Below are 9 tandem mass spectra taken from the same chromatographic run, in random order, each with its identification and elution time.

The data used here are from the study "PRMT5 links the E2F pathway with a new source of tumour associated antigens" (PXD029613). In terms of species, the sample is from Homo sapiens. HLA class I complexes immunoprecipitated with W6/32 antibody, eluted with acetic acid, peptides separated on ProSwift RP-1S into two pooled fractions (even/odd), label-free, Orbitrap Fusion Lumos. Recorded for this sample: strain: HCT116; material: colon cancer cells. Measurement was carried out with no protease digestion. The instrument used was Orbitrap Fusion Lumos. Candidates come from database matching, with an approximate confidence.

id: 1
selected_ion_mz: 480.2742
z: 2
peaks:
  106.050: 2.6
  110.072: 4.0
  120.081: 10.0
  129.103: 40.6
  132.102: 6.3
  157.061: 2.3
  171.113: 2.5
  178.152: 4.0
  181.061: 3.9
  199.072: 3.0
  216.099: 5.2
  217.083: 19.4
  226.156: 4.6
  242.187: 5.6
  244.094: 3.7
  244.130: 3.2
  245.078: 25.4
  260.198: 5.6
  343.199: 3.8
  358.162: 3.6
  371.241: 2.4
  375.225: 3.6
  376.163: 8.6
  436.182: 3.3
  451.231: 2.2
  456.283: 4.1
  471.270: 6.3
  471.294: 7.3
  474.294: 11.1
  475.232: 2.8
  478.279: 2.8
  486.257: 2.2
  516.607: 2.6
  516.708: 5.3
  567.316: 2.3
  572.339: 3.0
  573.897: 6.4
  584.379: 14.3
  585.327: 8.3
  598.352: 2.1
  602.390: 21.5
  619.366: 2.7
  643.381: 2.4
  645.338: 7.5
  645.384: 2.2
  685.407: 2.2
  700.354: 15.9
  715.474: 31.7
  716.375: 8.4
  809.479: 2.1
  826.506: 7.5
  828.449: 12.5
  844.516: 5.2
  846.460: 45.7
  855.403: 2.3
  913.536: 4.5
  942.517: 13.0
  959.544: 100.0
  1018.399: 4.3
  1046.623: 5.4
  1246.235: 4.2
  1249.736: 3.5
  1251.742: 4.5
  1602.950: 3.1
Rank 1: DELKVDKI (99%)
Identified fragments: y(1) 132.102; y(2) 260.198; y(3) 375.225; y(4) 474.294; y(5) 602.390; y(6) 715.474; y(7) 844.516; b(2) 245.078; b(3) 358.162; b(4) 486.257; b(5) 585.327; b(6) 700.354; b(7) 828.449; y(2)-H2O 242.187; y(4)-H2O 456.283; y(5)-H2O 584.379; y(7)-H2O 826.506; b(5)-H2O 567.316; a(2) 217.083; precursor-H2O²⁺ 471.270; precursor 959.544; internal-KVD 343.199; internal-KVDK 471.294
Retention time: 42.5 min

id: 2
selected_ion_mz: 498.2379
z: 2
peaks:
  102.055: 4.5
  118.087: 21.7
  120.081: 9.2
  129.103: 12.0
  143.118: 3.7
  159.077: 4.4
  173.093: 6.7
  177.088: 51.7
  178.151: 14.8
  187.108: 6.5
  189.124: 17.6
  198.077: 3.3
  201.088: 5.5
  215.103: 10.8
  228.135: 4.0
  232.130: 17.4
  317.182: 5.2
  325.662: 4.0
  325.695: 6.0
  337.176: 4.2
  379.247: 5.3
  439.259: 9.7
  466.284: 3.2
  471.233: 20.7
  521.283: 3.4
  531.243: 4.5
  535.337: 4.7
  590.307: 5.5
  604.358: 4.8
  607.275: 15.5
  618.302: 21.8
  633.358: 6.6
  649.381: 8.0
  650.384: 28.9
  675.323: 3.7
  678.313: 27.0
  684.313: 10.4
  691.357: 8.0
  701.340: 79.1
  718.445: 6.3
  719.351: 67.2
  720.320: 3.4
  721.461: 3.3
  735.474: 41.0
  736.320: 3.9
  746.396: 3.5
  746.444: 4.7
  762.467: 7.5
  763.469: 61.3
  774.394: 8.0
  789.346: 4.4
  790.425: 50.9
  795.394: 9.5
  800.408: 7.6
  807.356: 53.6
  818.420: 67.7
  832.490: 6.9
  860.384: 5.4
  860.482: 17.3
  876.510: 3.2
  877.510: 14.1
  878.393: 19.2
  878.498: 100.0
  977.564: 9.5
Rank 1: AEKSDFEAV (99%)
Identified fragments: y(1) 118.087; y(2) 189.124; y(7) 795.394; b(2) 201.088; b(5) 531.243; b(6) 678.313; b(7) 807.356; b(8) 878.393; b(7)-H2O 789.346; b(8)-H2O 860.384; a(2) 173.093; E immonium 102.055; F immonium 120.081
Retention time: 40.6 min

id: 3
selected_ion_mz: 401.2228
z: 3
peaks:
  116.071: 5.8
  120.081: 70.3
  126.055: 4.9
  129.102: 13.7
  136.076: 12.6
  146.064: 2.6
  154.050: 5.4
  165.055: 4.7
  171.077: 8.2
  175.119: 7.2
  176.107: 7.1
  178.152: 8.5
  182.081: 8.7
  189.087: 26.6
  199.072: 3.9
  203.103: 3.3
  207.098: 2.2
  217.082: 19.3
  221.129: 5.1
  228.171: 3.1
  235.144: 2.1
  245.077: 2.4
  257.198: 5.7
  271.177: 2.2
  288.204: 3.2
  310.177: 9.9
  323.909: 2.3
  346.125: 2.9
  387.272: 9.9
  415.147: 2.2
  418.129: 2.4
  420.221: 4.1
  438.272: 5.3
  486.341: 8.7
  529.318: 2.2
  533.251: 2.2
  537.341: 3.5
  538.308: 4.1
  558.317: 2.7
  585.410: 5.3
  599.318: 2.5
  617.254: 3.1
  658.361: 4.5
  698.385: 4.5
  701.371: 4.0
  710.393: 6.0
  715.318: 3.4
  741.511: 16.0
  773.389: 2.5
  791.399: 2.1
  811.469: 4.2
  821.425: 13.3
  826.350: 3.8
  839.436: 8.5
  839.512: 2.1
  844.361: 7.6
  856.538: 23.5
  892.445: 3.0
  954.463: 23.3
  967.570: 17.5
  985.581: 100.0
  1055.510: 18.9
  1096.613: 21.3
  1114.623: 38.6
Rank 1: SEEDRVVVIR (99%)
Identified fragments: y(1) 175.119; y(2) 288.204; y(3) 387.272; y(4) 486.341; y(5) 585.410; y(6) 741.511; y(7) 856.538; y(8) 985.581; y(9) 1114.623; b(2) 217.082; b(3) 346.125; b(5) 617.254; y(2)-NH3 271.177; y(7)-NH3 839.512; y(8)-H2O 967.570; y(9)-H2O 1096.613; b(2)-H2O 199.072; a(2) 189.087; internal-ED 245.077
Retention time: 38.8 min

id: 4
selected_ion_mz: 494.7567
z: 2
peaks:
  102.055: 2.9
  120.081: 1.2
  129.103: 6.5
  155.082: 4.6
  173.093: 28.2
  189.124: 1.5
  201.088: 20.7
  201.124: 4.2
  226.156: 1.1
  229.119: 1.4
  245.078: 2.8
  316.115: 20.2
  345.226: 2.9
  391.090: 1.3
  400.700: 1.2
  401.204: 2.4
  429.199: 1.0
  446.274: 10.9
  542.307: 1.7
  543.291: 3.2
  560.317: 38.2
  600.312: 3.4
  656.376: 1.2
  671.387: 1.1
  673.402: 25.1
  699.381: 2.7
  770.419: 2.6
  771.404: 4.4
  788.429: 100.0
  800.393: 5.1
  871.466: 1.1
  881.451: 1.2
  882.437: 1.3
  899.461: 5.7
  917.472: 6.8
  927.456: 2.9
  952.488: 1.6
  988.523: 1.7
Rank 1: AEDLNTRVA (99%)
Identified fragments: y(2) 189.124; y(3) 345.226; y(4) 446.274; y(5) 560.317; y(6) 673.402; y(7) 788.429; y(8) 917.472; b(2) 201.088; b(3) 316.115; b(4) 429.199; b(7) 800.393; b(7)²⁺ 400.700; b(8) 899.461; y(5)-H2O 542.307; y(5)-NH3 543.291; y(6)-NH3 656.376; y(7)-H2O 770.419; y(7)-NH3 771.404; b(8)-H2O 881.451; b(8)-NH3 882.437; a(2) 173.093; a(4) 401.204; a(8) 871.466; internal-DL-CO 201.124; internal-DL 229.119; internal-ED 245.078; E immonium 102.055
Retention time: 35.8 min

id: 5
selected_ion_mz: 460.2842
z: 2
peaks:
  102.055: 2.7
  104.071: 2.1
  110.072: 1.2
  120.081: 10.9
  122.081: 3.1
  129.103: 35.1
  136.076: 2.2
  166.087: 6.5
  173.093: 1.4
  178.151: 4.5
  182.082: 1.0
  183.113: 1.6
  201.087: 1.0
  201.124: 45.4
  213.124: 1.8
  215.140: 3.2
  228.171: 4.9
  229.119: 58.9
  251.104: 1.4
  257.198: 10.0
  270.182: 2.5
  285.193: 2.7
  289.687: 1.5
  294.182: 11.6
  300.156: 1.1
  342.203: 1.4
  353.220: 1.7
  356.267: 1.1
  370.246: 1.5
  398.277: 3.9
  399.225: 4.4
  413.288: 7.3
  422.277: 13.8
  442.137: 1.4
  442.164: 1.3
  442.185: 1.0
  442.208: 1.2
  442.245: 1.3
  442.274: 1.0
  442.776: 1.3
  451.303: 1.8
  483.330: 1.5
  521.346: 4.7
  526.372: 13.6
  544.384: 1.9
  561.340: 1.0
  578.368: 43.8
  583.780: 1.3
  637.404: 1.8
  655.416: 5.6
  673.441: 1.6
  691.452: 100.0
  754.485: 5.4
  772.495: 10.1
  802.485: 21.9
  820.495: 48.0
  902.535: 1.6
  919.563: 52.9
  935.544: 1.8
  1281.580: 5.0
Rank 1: VEIGVKKF (99%)
Identified fragments: y(1) 166.087; y(2) 294.182; y(3) 422.277; y(4) 521.346; y(5) 578.368; y(5)²⁺ 289.687; y(6) 691.452; y(7) 820.495; b(2) 229.119; b(3) 342.203; b(4) 399.225; b(7) 754.485; y(5)-NH3 561.340; y(7)-H2O 802.485; a(2) 201.124; precursor 919.563; internal-VK 228.171; internal-KK 257.198; internal-IGV 270.182; internal-GVK 285.193; internal-EIG 300.156; internal-VKK 356.267; internal-IGVK 398.277; internal-GVKK 413.288; E immonium 102.055; F immonium 120.081
Retention time: 39.6 min

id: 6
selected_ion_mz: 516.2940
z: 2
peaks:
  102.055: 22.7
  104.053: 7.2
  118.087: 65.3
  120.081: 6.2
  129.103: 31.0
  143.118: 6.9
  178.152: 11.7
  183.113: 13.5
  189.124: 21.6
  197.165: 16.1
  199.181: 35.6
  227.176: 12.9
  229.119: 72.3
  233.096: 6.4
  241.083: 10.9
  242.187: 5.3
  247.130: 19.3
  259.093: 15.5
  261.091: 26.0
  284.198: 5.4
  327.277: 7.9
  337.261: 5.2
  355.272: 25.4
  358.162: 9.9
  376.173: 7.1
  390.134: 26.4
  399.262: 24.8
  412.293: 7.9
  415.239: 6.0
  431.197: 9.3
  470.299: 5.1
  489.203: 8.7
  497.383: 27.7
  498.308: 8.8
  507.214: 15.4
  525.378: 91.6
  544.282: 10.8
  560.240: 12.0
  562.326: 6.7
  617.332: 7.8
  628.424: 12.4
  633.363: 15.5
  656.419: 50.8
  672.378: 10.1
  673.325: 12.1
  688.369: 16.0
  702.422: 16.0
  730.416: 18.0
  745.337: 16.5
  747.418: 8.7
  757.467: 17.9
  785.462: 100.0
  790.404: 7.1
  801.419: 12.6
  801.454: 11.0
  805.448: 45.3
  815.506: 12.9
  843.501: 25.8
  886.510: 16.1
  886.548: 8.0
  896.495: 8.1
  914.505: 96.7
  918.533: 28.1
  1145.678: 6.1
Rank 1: KIIGIMEEV (99%)
Identified fragments: y(1) 118.087; y(2) 247.130; y(3) 376.173; y(4) 507.214; y(7) 790.404; b(2) 242.187; b(3) 355.272; b(4) 412.293; b(5) 525.378; b(6) 656.419; b(7) 785.462; b(8) 914.505; y(2)-H2O 229.119; y(3)-H2O 358.162; y(4)-H2O 489.203; b(3)-H2O 337.261; b(8)-H2O 896.495; a(3) 327.277; a(5) 497.383; a(6) 628.424; a(7) 757.467; a(8) 886.510; internal-ME-CO 233.096; internal-EE-H2O 241.083; internal-EE 259.093; internal-ME 261.091; internal-IIG 284.198; internal-MEE 390.134; internal-IGIM 415.239; internal-GIME 431.197; E immonium 102.055; M immonium 104.053
Apparently also in the isolation window: ILDKYPLAV (2+, m/z 516.31): y(2) 189.124; b(2) 227.176; y(4) 399.262; b(4) 470.299; y(5) 562.326; b(5) 633.363; b(6) 730.416; y(7) 805.448; b(7) 843.501; y(8) 918.533
Retention time: 64.1 min

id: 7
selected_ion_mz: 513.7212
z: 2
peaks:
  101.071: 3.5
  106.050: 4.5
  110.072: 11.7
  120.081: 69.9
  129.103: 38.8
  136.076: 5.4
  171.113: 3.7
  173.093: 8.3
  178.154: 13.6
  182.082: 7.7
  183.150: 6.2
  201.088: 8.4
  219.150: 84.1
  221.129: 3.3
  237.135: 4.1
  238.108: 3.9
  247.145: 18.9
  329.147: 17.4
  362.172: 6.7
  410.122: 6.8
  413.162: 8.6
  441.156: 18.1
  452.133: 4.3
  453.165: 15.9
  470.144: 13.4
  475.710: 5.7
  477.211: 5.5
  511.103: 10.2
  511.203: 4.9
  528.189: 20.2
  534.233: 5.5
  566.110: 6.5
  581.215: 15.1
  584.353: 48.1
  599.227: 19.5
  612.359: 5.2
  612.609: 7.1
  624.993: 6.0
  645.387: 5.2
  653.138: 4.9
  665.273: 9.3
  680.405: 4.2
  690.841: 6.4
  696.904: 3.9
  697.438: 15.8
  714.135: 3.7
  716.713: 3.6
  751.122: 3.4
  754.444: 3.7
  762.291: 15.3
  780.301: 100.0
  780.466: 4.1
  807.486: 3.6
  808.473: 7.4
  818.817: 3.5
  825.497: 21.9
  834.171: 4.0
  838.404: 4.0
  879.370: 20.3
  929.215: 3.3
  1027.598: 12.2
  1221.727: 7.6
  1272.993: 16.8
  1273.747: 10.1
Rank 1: FVDMGHSAY (99%)
Identified fragments: y(1) 182.082; y(4) 477.211; y(5) 534.233; y(6) 665.273; y(7) 780.301; y(8) 879.370; b(2) 247.145; b(3) 362.172; y(7)-H2O 762.291; a(2) 219.150; internal-MGHS 413.162; internal-DMGH 441.156; H immonium 110.072; F immonium 120.081; Y immonium 136.076
Retention time: 48.7 min

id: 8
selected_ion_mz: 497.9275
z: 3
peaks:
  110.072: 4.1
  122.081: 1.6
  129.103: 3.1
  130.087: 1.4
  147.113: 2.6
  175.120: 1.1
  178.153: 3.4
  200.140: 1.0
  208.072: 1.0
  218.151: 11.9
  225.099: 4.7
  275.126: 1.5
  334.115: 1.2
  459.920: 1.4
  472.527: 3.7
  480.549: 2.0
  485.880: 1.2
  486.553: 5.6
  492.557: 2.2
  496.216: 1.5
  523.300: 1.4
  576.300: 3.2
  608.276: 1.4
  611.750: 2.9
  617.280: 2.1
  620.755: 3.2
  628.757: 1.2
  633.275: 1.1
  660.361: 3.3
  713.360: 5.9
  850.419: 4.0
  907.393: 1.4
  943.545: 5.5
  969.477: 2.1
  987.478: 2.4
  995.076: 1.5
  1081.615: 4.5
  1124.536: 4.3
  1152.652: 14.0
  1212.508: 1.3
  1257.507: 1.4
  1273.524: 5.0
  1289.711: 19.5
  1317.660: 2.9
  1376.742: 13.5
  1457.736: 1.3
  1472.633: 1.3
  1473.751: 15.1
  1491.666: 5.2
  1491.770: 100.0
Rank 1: DSHAKRHHGYKR (99%)
Identified fragments: y(1) 175.120; y(4) 523.300; y(5) 660.361; y(8) 1081.615; y(9) 1152.652; y(10) 1289.711; y(11) 1376.742; b(8) 969.477; b(11) 1317.660; precursor 1491.770; H immonium 110.072
Retention time: 19.2 min

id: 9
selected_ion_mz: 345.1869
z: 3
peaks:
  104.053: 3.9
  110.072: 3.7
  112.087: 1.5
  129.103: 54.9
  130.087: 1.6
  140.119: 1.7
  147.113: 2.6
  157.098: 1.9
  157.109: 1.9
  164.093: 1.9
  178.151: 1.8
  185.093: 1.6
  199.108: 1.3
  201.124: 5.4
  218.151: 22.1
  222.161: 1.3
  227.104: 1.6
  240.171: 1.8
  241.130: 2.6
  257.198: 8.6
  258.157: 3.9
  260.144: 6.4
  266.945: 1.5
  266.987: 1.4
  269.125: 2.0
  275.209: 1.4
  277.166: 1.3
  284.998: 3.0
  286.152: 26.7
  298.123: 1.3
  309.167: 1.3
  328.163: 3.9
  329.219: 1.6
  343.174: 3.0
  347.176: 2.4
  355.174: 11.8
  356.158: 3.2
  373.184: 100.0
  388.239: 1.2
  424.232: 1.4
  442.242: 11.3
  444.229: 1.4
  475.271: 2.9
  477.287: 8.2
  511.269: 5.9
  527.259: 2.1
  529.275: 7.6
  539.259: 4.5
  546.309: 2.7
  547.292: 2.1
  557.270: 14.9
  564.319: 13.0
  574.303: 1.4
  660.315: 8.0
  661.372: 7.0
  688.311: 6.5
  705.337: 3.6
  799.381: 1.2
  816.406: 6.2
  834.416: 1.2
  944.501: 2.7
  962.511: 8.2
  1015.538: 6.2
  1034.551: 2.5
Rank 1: RESPSMKKA (99%)
Identified fragments: y(2) 218.151; y(4) 477.287; y(5) 564.319; y(6) 661.372; b(2) 286.152; b(3) 373.184; b(5) 557.270; b(6) 688.311; b(7) 816.406; b(8) 944.501; y(2)-NH3 201.124; y(3)-NH3 329.219; y(5)-H2O 546.309; y(5)-NH3 547.292; b(2)-NH3 269.125; b(3)-H2O 355.174; b(3)-NH3 356.158; b(5)-H2O 539.259; b(7)-NH3 799.381; a(2) 258.157; a(5) 529.275; a(6) 660.315; internal-SP-CO 157.098; internal-SP 185.093; internal-KK 257.198; internal-MK 260.144; internal-SMK 347.176; internal-MKK 388.239; internal-PSMK 444.229; internal-SMKK 475.271; M immonium 104.053; R-NH3 immonium 112.087
Retention time: 21.2 min